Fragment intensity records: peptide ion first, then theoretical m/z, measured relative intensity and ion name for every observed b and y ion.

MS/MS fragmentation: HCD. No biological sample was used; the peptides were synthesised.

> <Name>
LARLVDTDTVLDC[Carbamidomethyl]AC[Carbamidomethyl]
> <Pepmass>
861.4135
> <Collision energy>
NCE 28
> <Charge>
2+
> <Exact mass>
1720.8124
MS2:
179.048 100 y1,
185.128 2 b2,
250.086 78 y2,
341.230 8 b3,
410.116 39 y3,
442.745 2 b8(2+),
454.314 5 b4,
493.269 15 b9(2+),
525.143 15 y4,
542.803 9 b10(2+),
553.382 19 b5,
599.346 4 b11(2+),
638.227 17 y5,
656.859 3 b12(2+),
668.409 30 b6,
736.874 1 b13(2+),
737.296 3 y6,
769.457 7 b7,
838.343 1 y7,
884.484 31 b8,
985.531 34 b9,
1084.600 68 b10,
1197.684 43 b11,
1312.711 48 b12,
1472.741 11 b13,
1543.778 12 b14
END

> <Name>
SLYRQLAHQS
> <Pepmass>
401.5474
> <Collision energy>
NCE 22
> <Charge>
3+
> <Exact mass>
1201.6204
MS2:
106.050 1 y1,
186.087 1 y3(2+),
201.123 13 b2,
234.108 4 y2,
260.648 1 b4(2+),
278.148 1 y5(2+),
324.677 1 b5(2+),
364.187 1 b3,
371.167 2 y3,
381.219 1 b6(2+),
420.228 4 y7(2+),
442.204 4 y4,
485.267 1 b8(2+),
501.759 100 y8(2+),
520.288 1 b4,
549.296 1 b9(2+),
555.289 1 y5,
558.301 8 y9(2+),
648.346 1 b5,
683.347 1 y6,
761.430 1 b6,
832.468 1 b7
END

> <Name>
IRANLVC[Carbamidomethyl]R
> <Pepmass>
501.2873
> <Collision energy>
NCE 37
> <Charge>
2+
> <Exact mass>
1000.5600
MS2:
175.119 69 y1,
228.140 3 b4(2+),
270.192 13 b2,
335.150 12 y2,
341.230 3 b3,
434.218 17 y3,
444.745 20 y7(2+),
455.272 18 b4,
547.302 17 y4,
568.357 44 b5,
661.345 24 y5,
667.425 48 b6,
732.382 100 y6,
827.456 12 b7
END

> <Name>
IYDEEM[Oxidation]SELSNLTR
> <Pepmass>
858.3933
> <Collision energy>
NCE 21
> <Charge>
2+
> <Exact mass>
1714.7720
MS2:
175.119 24 y1,
276.167 51 y2,
277.155 48 b2,
389.251 28 y3,
392.182 33 b3,
503.294 43 y4,
521.224 25 b4,
533.763 2 y9(2+),
590.326 100 y5,
598.285 7 y10(2+),
650.267 24 b5,
662.806 5 y11(2+),
703.410 61 y6,
720.320 44 y12(2+),
797.302 25 b6,
801.851 46 y13(2+),
832.452 28 y7,
884.334 9 b7,
919.484 59 y8,
1013.377 23 b8,
1066.520 41 y9,
1126.461 23 b9,
1195.562 31 y10,
1213.493 7 b10,
1324.605 15 y11,
1327.536 5 b11,
1439.632 47 y12,
1440.620 33 b12,
1541.668 4 b13,
1602.695 2 y13
END

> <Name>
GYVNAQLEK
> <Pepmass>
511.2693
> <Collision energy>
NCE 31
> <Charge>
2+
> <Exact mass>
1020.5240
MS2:
147.113 17 y1,
221.092 62 b2,
276.155 9 y2,
320.160 9 b3,
389.239 14 y3,
401.227 7 y7(2+),
434.203 2 b4,
517.298 11 y4,
588.335 32 y5,
702.378 100 y6,
801.446 73 y7,
875.426 2 b8
END

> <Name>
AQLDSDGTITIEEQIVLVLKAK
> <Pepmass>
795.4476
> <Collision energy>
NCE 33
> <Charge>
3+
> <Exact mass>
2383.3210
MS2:
147.113 12 y1,
200.103 100 b2,
218.150 9 y2,
313.187 8 b3,
346.245 15 y3,
428.214 6 b4,
459.329 21 y4,
558.397 16 y5,
671.481 16 y6,
742.458 6 y13(2+),
770.550 16 y7,
799.000 4 y14(2+),
878.035 5 y16(2+),
883.634 10 y8,
979.064 7 y18(2+),
1011.693 9 y9,
1036.578 9 y19(2+),
1093.120 9 y20(2+),
1140.735 10 y10,
1269.778 26 y11,
1382.862 11 y12,
1483.909 23 y13,
1596.994 5 y14
END